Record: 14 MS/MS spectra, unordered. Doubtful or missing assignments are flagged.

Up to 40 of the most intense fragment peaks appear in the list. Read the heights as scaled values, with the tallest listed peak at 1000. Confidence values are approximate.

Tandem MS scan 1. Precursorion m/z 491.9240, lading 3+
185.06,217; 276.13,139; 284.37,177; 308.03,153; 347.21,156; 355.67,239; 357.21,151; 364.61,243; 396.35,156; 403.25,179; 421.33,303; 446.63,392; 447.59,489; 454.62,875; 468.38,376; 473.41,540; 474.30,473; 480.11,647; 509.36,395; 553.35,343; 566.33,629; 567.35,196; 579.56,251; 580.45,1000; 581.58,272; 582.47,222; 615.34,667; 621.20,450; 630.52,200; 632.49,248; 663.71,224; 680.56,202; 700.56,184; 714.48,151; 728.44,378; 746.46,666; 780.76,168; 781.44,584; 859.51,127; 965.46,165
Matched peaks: 185.06 y1 | 357.21 y3 | 615.34 y5 | 728.44 y6 | 663.71 y12(2+) | 276.13 b2 | 746.46 b7 | 859.51 b8 | 421.33 b8-H2O(2+) | 364.61 y6(2+) or b7-H2O(2+)
Top hit: FQLATGQLEETAR(+10)
Confidence: 99%
Share of listed intensity explained: 23%
Source protein: Large ribosomal subunit protein uL29 (rpmC, P66172)
Species: Staphylococcus aureus
Order not fixed by the main ion series: L3-Q7, T11-A12

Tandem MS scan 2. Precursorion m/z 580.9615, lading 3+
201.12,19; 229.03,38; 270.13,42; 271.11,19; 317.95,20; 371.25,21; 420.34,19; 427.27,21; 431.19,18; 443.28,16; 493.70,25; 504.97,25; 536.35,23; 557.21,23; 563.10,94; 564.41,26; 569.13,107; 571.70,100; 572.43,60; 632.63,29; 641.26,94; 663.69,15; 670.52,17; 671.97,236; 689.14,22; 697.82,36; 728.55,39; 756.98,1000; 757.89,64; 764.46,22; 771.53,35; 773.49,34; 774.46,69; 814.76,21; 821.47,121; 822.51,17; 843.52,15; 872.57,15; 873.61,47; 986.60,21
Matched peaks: 671.97 y11(2+) | 728.55 y12(2+) | 756.98 y13(2+) | 821.47 y14(2+) | 229.03 b2 | 764.46 y6-H2O | 371.25 a4
Top hit: VEGIC(cam)DIDGGK(+8)LYQR(+10)
Confidence: 90%
Share of listed intensity explained: 55%
Source protein: Adenylate kinase (adk, P65201)
Species: Staphylococcus aureus
Order not fixed by the main ion series: C5-R15

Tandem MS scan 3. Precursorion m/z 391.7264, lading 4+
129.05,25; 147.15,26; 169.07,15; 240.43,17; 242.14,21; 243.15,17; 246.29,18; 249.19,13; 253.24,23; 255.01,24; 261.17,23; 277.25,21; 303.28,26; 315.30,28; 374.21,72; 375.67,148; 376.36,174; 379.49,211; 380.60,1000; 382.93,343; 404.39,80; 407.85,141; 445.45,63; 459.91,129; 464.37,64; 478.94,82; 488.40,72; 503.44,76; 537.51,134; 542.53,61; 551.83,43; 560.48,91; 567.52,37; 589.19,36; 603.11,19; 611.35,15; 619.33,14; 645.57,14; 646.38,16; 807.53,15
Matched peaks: 147.15 y1 | 445.45 y3 | 407.85 y7(2+) | 464.37 y8(2+) | 375.67 b6(2+) | 459.91 b8(2+) | 503.44 b9(2+) | 560.48 b10(2+) | 129.05 y1-H2O
Top hit: HEKLELPASNIK(cam)K
Confidence: 70%

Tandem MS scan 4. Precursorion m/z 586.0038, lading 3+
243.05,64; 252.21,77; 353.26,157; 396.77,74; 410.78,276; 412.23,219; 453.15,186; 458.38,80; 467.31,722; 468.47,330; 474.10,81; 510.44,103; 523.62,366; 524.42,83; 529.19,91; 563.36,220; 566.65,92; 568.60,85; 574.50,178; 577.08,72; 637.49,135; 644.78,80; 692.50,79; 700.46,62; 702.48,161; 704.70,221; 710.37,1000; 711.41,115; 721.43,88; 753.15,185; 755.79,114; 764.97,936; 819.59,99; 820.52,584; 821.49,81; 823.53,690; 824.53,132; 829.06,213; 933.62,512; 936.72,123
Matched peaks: 252.21 y2 | 353.26 y3 | 710.37 y6 | 823.53 y7 | 412.23 y7(2+) | 936.72 y8 | 700.46 y12(2+) | 764.97 y13(2+) | 829.06 y14(2+) | 721.43 b6 | 820.52 b7 | 410.78 b7(2+) | 933.62 b8 | 467.31 b8(2+) | 644.78 b11(2+) | 702.48 b12(2+) | 753.15 b13(2+) | 563.36 y5-H2O | 692.50 y6-H2O | 458.38 b8-H2O(2+) | 523.62 b9(2+) or b4 | 711.41 y6 M+1 | 821.49 b7 M+1 | 824.53 y7 M+1
Top hit: VQER(+10)PTVIIELDTPK(+8)
Confidence: 99%
Share of listed intensity explained: 78%
Source protein: 5-methyltetrahydrofolate-homocysteine methyltransferase (metH, A0A0H3KAS5)
Species: Staphylococcus aureus
Order not fixed by the main ion series: R4-T6, E10-L11, P14-K15

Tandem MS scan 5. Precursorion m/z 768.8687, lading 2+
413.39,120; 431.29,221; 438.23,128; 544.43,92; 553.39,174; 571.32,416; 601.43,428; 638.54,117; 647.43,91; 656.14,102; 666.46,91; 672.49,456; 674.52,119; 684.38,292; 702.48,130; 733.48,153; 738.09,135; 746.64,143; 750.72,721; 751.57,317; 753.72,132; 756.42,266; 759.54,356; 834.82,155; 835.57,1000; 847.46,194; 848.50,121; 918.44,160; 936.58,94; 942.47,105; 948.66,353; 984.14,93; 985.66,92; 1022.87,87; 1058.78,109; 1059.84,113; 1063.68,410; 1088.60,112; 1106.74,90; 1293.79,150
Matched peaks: 431.29 y3 | 544.43 y4 | 601.43 y5 | 672.49 y6 | 835.57 y7 | 948.66 y8 | 1063.68 y9 | 1293.79 y11 | 647.43 y11(2+) | 702.48 b6 | 936.58 b8 | 1106.74 b10 | 413.39 y3-H2O | 638.54 y11-H2O(2+) | 571.32 b5-H2O | 684.38 b6-H2O | 847.46 b7-H2O | 918.44 b8-H2O | 1088.60 b10-H2O | 759.54 precursor-H2O(2+) | 848.50 b7-H2O M+1
Top hit: ENTEDIYAGIEFK(+8)
Confidence: 99%
Share of listed intensity explained: 63%
Source protein: Isocitrate dehydrogenase [NADP] (icd, P65099)
Species: Staphylococcus aureus
Order not fixed by the main ion series: E1-N2, T3-E4, E11-K13

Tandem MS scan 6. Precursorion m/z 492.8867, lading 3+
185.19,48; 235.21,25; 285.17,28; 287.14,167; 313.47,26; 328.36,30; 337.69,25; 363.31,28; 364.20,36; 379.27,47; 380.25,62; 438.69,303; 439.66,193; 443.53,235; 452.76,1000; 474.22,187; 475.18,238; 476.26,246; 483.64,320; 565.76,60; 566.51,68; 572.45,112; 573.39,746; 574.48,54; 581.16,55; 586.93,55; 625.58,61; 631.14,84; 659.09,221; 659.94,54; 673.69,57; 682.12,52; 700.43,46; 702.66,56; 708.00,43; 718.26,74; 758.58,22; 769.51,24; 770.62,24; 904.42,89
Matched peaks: 476.26 y4 | 573.39 y5 | 287.14 y5(2+) | 380.25 y6(2+) | 285.17 b2 | 718.26 b6 | 904.42 b7 | 452.76 b7(2+) | 574.48 y5 M+1
Top hit: FHSEC(cam)GWPSFSK(+8)
Confidence: 80%

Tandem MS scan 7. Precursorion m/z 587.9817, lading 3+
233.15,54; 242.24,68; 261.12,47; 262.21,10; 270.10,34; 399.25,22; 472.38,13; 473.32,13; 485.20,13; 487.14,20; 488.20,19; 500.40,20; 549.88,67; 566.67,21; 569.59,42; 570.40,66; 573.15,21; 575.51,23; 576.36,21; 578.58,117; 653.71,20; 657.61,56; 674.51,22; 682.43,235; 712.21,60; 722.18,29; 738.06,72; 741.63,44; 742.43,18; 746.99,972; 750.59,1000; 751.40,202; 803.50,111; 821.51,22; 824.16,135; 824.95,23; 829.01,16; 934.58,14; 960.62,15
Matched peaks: 682.43 y13(2+) | 746.99 y14(2+) | 803.50 y15(2+) | 270.10 b2 | 399.25 b3 | 570.40 b5 | 573.15 b11(2+) | 738.06 y14-H2O(2+) | 242.24 a2
Top hit: (cam)-VIEGNSGLFVAMPSKR
Confidence: 40%

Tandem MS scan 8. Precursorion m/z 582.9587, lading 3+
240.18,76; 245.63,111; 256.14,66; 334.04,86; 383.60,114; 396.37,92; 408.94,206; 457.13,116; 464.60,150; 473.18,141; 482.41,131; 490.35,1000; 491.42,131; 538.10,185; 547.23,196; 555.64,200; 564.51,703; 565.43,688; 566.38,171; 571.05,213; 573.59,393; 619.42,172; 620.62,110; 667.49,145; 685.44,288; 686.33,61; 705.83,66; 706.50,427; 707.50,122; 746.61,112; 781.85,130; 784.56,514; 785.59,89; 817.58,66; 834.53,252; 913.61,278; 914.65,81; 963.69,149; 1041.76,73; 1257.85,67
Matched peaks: 256.14 y2 | 490.35 y4 | 619.42 y5 | 706.50 y6 | 834.53 y7 | 963.69 y8 | 482.41 y8(2+) | 396.37 b3 | 685.44 b6 | 784.56 b7 | 913.61 b8 | 1041.76 b9 | 1257.85 b11 | 746.61 b13(2+) | 817.58 y7-NH3 | 408.94 y7-H2O(2+) | 573.59 y10-H2O(2+) | 240.18 a2 | 667.49 b6-H2O or y12-H2O(2+) | 781.85 b14(2+) or y14-H2O(2+) | 491.42 y4 M+1 | 686.33 b6 M+1 | 707.50 y6 M+1 | 785.59 b7 M+1 | 914.65 b8 M+1
Top hit: R(+10)TQSTTVEQSEPHAR(+10)
Confidence: 99%
Share of listed intensity explained: 61%
Order not fixed by the main ion series: R1-Q3, S4-T6, P12-H13, A14-R15

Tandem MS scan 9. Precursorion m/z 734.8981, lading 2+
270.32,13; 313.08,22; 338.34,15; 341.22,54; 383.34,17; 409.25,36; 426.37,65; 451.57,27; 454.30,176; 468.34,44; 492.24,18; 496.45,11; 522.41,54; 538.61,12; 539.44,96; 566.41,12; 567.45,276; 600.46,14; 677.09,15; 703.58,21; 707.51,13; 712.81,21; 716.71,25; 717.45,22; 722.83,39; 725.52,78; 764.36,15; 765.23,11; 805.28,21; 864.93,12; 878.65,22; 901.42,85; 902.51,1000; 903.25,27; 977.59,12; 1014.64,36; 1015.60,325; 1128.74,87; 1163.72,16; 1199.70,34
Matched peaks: 805.28 y6 | 902.51 y7 | 1015.60 y8 | 1128.74 y9 | 1199.70 y10 | 341.22 b4 | 454.30 b5 | 567.45 b6 | 426.37 a5 | 539.44 a6
Top hit: LGVAIIPC(cam)SEMLR(+10)
Confidence: 90%
Share of listed intensity explained: 74%
Source protein: Putative long chain fatty acid-CoA ligase VraA (NWMN_2506, A0A0H3KAL4)
Species: Staphylococcus aureus
Order not fixed by the main ion series: L1-V3, C8-R13

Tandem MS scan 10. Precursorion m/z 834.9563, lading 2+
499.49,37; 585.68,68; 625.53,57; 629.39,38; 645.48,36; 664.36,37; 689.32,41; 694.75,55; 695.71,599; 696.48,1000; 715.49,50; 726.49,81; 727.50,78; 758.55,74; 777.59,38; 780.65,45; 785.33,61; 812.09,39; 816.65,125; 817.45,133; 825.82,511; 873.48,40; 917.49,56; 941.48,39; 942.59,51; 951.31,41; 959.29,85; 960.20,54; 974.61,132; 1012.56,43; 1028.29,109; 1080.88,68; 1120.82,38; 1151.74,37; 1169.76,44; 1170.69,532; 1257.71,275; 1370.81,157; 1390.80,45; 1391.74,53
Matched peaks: 645.48 y5 | 758.55 y6 | 873.48 y7 | 974.61 y8 | 1170.69 y10 | 1257.71 y11 | 629.39 y11(2+) | 1370.81 y12 | 499.49 b5 | 1120.82 b11-H2O | 825.82 precursor-H2O(2+)
Top hit: QGIISPVTDLNVNYK(+8)
Confidence: 99%
Share of listed intensity explained: 37%
Source protein: 4-hydroxybenzoyl-CoA thioesterase (NWMN_1264, A0A0H3KG99)
Species: Staphylococcus aureus
Order not fixed by the main ion series: Q1-I3, P6-V7, N11-K15

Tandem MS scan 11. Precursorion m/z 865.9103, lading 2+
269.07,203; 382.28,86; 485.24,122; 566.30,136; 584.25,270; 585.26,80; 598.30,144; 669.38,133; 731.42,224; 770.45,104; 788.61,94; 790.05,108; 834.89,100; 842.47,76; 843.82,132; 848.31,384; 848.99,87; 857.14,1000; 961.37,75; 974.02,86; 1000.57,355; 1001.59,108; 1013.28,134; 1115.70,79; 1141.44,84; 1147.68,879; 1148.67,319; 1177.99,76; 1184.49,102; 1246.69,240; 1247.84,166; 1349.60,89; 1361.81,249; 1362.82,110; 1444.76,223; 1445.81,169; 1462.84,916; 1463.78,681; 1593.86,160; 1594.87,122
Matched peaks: 382.28 y4 | 598.30 y6 | 669.38 y7 | 770.45 y8 | 1000.57 y10 | 1147.68 y11 | 1246.69 y12 | 1361.81 y13 | 1462.84 y14 | 1593.86 y15 | 269.07 b2 | 485.24 b4 | 584.25 b5 | 731.42 b6 | 961.37 b8 | 1349.60 b12 | 788.61 y15-H2O(2+) | 566.30 b5-H2O | 842.47 b7-H2O | 1115.70 b10-H2O | 1444.76 b13-H2O or y14-H2O | 857.14 precursor-H2O(2+) | 585.26 b5 M+1 | 1001.59 y10 M+1 | 1148.67 y11 M+1 | 1247.84 y12 M+1 | 1362.82 y13 M+1 | 1463.78 y14 M+1 | 1594.87 y15 M+1
Top hit: HMTDVFETTASELGGK(+8)
Confidence: 99%
Share of listed intensity explained: 84%
Source protein: Peptidase M20/M25/M40 family protein (NWMN_1418, A0A0H3K8A2)
Species: Staphylococcus aureus
Order not fixed by the main ion series: E7-T8, S11-E12, L13-K16

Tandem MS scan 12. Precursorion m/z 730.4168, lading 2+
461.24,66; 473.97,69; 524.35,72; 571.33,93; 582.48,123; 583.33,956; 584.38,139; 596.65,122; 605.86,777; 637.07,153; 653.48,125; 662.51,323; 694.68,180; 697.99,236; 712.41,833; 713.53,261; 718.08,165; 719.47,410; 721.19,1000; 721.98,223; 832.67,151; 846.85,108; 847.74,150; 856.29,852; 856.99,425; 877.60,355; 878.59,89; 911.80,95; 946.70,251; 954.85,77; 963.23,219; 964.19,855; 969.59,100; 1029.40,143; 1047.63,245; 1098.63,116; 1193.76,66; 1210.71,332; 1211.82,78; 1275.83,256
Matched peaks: 583.33 y4 | 719.47 y5 | 832.67 y6 | 473.97 y7(2+) | 1047.63 y8 | 524.35 y8(2+) | 1210.71 y9 | 605.86 y9(2+) | 662.51 y10(2+) | 877.60 b7 | 1275.83 b10 | 1193.76 y9-NH3 | 653.48 y10-H2O(2+) | 946.70 y7 or a8 | 721.19 precursor-H2O(2+) | 584.38 y4 M+1 | 878.59 b7 M+1 | 1211.82 y9 M+1
Top hit: K(+8)IYTNLK(+8)PWDR(+10)
Confidence: 99%
Share of listed intensity explained: 50%
Source protein: Acetyl-coenzyme A carboxylase carboxyl transferase subunit alpha (accA, A6QHN4)
Species: Staphylococcus aureus
Order not fixed by the main ion series: P8-D10

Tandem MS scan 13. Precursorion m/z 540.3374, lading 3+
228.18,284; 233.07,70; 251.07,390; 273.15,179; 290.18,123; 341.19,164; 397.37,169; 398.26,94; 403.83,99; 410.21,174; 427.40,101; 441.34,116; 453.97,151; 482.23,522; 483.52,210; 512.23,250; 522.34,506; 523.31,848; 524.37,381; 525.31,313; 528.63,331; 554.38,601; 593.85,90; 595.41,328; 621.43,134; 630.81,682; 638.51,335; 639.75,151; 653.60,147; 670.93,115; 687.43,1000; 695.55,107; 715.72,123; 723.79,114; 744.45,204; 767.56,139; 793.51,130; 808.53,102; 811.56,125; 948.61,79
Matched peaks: 410.21 y4 | 554.38 y6 | 653.60 y7 | 811.56 y9 | 228.18 b2 | 341.19 b3 | 638.51 b6 | 695.55 b7 | 808.53 b8 | 397.37 y9-H2O(2+) | 453.97 y10-H2O(2+) | 621.43 b6-NH3 | 948.61 b10-H2O
Top hit: LNIALLGLGTVGSGVVK(+8)
Confidence: 99%
Share of listed intensity explained: 25%
Source protein: Homoserine dehydrogenase (metL, A0A0H3K8E1)
Species: Staphylococcus aureus
Order not fixed by the main ion series: L1-N2, A4-L6, G9-T10, G12-S13, G14-K17

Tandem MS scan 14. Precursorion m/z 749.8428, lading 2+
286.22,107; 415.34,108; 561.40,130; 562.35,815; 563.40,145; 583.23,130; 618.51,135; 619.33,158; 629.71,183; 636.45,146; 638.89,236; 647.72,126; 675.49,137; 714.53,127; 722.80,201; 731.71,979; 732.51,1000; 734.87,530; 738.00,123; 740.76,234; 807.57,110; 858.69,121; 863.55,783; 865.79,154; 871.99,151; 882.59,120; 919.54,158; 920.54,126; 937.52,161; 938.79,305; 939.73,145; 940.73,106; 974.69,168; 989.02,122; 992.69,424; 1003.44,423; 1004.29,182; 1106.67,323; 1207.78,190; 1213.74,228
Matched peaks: 286.22 y2 | 415.34 y3 | 562.35 y4 | 675.49 y5 | 732.51 y6 | 863.55 y7 | 992.69 y8 | 1106.67 y9 | 1207.78 y10 | 636.45 b6 | 937.52 b9 | 1213.74 b11 | 714.53 y6-H2O | 974.69 y8-H2O | 619.33 b6-NH3 | 919.54 b9-H2O | 563.40 y4 M+1
Top hit: FGSTNEMGIFEMK(+8)
Confidence: 99%
Share of listed intensity explained: 51%
Source protein: DNA repair protein RadA (radA, A0A0H3K757)
Species: Staphylococcus aureus
Order not fixed by the main ion series: F1-S3, M12-K13

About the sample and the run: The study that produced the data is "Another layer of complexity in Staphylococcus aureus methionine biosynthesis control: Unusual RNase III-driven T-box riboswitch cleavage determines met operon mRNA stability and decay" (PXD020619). Organism of origin: Staphylococcus aureus subsp. aureus str. Newman. The proteins underwent trypsin digestion. Fragments were measured at unit resolution, so match them within 0.5 m/z.